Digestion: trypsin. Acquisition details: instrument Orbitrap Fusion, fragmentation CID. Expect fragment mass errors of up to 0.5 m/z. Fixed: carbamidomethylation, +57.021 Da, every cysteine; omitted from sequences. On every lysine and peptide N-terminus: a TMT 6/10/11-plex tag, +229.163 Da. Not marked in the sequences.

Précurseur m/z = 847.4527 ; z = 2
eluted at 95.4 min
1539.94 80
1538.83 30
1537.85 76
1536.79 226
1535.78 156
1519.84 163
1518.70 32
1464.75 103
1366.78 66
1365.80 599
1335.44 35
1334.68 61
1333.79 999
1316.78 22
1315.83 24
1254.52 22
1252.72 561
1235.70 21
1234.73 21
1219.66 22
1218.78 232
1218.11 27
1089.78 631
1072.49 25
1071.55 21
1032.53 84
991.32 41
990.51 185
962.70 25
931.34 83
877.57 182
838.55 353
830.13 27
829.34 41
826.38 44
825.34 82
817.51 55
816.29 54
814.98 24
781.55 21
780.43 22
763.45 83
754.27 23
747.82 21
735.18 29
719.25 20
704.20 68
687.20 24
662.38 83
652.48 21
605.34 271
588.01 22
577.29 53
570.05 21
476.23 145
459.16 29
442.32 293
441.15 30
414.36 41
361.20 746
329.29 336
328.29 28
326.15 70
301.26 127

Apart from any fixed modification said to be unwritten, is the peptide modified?
No reportable modification.

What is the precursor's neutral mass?
Mass (neutral) 1692.891 Da, computed as (m/z − 1.00728) × 2.

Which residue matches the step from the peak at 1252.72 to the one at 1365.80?
A gap of 113.08 fits leucine or isoleucine (L/I), residue mass 113.08.

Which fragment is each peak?
361.20 = y3 +GER, 476.23 = y4 +D, 817.51 = y7 +LVE, 931.34 = y8 +N, 1032.53 = y9 +T, 1252.72 = y11 +YG, 1365.80 = y12 +I, 329.29 = b1 +V, 442.32 = b2 +I, 662.38 = b4 +YG, 763.45 = b5 +T, 877.57 = b6 +N, 990.51 = b7 +L, 1218.78 = b9 +VE, 1333.79 = b10 +D, 1519.84 = b12 +GE, 459.16 = y4-NH3, 1234.73 = y11-H2O, 1235.70 = y11-NH3, 1315.83 = b10-H2O, 301.26 = a1, 414.36 = a2, 962.70 = a7, 605.34 = y5 or b3, 1089.78 = b8 or y10, 838.55 = parent-H2O²⁺, 991.32 = b7 isotope, 1219.66 = b9 isotope, 1334.68 = b10 isotope, 1366.78 = y12 isotope

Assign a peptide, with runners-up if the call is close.
VIYGTNLVEDGER
Posterior probability: 0.99